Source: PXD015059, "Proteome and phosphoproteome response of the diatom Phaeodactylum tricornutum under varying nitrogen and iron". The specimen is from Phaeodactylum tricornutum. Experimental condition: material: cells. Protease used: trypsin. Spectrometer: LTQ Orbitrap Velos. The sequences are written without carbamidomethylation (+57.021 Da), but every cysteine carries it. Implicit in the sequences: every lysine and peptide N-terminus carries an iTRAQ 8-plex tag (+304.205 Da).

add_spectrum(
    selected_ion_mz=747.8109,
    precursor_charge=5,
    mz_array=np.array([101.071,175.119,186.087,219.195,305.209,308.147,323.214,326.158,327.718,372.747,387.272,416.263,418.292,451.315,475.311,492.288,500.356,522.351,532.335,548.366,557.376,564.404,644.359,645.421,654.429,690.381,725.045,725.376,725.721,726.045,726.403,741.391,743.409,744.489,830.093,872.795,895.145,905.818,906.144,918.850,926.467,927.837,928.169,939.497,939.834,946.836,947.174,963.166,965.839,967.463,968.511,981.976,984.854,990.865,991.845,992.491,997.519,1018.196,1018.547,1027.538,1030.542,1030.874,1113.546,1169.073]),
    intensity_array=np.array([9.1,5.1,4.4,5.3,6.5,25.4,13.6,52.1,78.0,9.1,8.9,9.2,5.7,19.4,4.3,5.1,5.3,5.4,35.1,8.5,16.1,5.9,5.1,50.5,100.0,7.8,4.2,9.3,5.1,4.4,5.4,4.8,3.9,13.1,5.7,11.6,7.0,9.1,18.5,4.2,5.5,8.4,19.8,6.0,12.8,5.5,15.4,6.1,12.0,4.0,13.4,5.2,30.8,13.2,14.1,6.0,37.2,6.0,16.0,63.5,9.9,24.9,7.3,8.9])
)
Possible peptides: {"GLGLVSSTVQYRPVADNFDRTTVGGGQPGIVLR isolated at M+1": "75%", "GLGLVSSTVQYRPVADNFDRTTVGGGQ[Deamidated]PGIVLR": "10%"}
Precursor neutral mass: 3734.018 Da (M+1 peak)
Ion assignments (first sequence):
imm Q 101.071
y1 175.119
internal-GQ 186.087
y6²⁺ 327.718
y3 387.272
b2 475.311
y4 500.356
b3 532.335
y5 557.376
b4 645.421
y6 654.429
b5 744.489
y23³⁺ 830.093
y24³⁺ 872.795
y25³⁺ 905.818
b23³⁺ 927.837
b23³⁺ M+1 928.169
y26³⁺ 939.497
y26³⁺ M+1 939.834
b24³⁺ 946.836
b24³⁺ M+1 947.174
b25³⁺ 965.839
y27³⁺ 968.511
b26³⁺ 984.854
y28³⁺ 997.519
b27³⁺ 1027.538
y29³⁺ 1030.542
y29³⁺ M+1 1030.874